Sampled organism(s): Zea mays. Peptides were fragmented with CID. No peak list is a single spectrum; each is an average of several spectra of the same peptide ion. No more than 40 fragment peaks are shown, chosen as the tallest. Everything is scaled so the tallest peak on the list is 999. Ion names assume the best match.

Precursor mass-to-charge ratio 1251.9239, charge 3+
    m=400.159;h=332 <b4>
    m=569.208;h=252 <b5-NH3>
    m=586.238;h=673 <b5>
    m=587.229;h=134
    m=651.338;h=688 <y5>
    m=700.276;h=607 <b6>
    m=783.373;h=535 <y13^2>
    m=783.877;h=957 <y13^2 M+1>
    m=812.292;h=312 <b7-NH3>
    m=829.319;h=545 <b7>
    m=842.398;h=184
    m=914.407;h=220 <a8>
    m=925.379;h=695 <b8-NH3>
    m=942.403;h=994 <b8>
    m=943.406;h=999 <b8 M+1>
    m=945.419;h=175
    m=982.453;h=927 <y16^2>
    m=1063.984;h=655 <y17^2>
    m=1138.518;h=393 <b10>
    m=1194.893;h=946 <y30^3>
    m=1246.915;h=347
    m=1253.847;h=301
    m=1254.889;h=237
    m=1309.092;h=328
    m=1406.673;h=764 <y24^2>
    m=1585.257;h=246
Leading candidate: GNPMWNELPVSTSTLYPWDPSSTYIHEPPYFK (90%)
Modified residues: none
Calculated monoisotopic mass: 3752.7497 Da
Order not shown by the fragments: G1-N2, P3-M4, P9-V10, S11-L15, P17-D19, P20-E27, P28-K32